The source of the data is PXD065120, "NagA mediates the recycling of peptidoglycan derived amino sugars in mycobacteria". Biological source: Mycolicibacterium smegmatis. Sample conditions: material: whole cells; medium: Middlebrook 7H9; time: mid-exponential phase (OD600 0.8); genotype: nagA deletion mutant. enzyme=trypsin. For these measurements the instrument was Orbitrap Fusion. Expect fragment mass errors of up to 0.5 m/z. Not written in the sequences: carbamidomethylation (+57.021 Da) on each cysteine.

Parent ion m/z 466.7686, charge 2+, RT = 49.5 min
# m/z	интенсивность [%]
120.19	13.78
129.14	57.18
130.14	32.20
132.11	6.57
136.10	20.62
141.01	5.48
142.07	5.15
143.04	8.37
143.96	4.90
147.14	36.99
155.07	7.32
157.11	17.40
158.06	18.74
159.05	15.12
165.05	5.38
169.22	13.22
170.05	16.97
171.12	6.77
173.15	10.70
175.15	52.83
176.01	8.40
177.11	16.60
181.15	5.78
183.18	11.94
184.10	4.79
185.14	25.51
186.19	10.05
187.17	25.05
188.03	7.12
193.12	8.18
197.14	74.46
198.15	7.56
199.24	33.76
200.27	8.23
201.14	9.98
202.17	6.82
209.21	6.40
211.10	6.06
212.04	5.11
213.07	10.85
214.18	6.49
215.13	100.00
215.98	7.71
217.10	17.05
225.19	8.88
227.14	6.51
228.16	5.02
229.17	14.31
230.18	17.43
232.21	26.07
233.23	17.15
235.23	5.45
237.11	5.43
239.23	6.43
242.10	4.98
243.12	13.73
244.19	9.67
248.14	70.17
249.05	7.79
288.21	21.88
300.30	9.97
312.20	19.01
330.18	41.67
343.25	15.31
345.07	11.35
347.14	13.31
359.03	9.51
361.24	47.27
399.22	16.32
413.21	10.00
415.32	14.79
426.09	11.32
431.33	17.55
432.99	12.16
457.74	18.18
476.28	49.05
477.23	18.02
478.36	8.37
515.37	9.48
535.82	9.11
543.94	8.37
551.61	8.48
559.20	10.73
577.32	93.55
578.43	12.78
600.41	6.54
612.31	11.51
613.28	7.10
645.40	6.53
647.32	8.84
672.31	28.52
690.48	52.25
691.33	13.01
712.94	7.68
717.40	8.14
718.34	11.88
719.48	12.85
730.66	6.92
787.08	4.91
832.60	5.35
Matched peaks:
* 147.14 = y1 +K
* 248.14 = y2 +T
* 361.24 = y3 +L
* 476.28 = y4 +D
* 577.32 = y5 +T
* 690.48 = y6 +L
* 243.12 = b2 +EI
* 129.14 = y1-H2O
* 343.25 = y3-H2O
* 225.19 = b2-H2O
* 215.13 = a2
* 457.74 = precursor-H2O^2
* 477.23 = y4+i
* 578.43 = y5+i
* 691.33 = y6+i
ID: EILTDLTK 99%
Molecular formula: C41H73N9O15
Monoisotopic mass: 931.5226 Da
Precursor error: +0.0 ppm
Matched intensity: 35%
Bonds covered: 6 of 7
Order not fixed by the main ion series: E1-I2